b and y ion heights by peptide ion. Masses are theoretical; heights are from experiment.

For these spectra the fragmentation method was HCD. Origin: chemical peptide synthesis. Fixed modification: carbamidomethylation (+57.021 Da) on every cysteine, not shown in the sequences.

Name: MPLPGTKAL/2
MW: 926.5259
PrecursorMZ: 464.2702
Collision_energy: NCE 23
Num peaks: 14
132.1019 4 y1
203.1390 5 y2
229.1005 10 b2
293.6816 8 y6 2+
342.1846 58 b3
350.2236 13 y7 2+
398.7500 23 y8 2+
439.2374 1 b4
489.3031 3 y5
586.3559 100 y6
597.3065 1 b6
699.4399 18 y7
725.4014 5 b7
796.4927 22 y8

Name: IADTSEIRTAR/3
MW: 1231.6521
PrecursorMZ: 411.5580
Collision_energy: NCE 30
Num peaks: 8
175.1190 9 y1
185.1284 6 b2
308.6981 8 y5 2+
347.2037 2 y3
416.7354 3 y7 2+
467.2592 46 y8 2+
524.7727 63 y9 2+
560.2913 100 y10 2+

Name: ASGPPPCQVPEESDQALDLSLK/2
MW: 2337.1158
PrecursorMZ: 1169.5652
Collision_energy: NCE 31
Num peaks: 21
147.1128 4 y1
260.1969 3 y2
313.1506 7 b4
347.2289 12 y3
410.2034 9 b5
460.3130 12 y4
575.3399 13 y5
688.4240 3 y6
759.4611 3 y7
795.3454 10 b8
887.5197 7 y8
894.4138 23 b9
964.9671 3 y17 2+
1013.4935 53 y18 2+
1062.0199 43 y19 2+
1089.5786 8 y10
1090.5306 13 y20 2+
1218.6212 4 y11
1444.7166 100 y13
1543.7850 19 y14
1928.9270 9 y17

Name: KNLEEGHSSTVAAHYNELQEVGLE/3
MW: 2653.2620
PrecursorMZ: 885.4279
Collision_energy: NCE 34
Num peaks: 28
148.0604 100 y1
243.1396 5 b4 2+
261.1445 50 y2
318.1660 18 y3
356.2292 6 b3
404.7010 6 b7 2+
417.2344 12 y4
448.2170 8 b8 2+
485.2718 6 b4
542.2569 6 b10 2+
591.7911 8 b11 2+
614.3144 13 b5
627.3097 12 b12 2+
662.8282 12 b13 2+
671.3359 13 b6
731.3577 21 b14 2+
808.3948 15 b7
812.8893 21 b15 2+
869.9108 33 b16 2+
934.4321 92 b17 2+
982.4589 24 b9
990.9741 72 b18 2+
1055.0034 41 b19 2+
1083.5065 6 b10
1119.5248 49 b20 2+
1197.5697 12 b22 2+
1253.6121 8 b12
1324.6492 14 b13

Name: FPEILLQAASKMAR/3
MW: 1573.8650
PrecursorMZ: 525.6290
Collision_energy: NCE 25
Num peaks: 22
175.1190 5 y1
245.1284 20 b2
332.1840 2 y6 2+
367.7025 5 y7 2+
374.1711 10 b3
377.1966 5 y3
431.7318 7 y8 2+
487.2551 7 b4
488.2738 20 y9 2+
505.2915 5 y4
544.8159 37 y10 2+
592.3235 12 y5
600.3392 7 b5
601.3579 44 y11 2+
663.3607 15 y6
665.8792 100 y12 2+
713.4232 5 b6
714.4056 56 y13 2+
734.3978 12 y7
841.4818 5 b7
862.4564 7 y8
912.5189 2 b8

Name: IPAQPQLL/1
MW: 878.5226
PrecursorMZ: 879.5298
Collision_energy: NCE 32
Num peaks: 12
132.1019 3 y1
211.1441 14 b2
245.1860 2 y2
282.1812 15 b3
373.2445 6 y3
410.2398 66 b4
470.2973 100 y4
507.2926 4 b5
598.3559 5 y5
635.3511 30 b6
748.4352 15 b7
766.4457 15 y7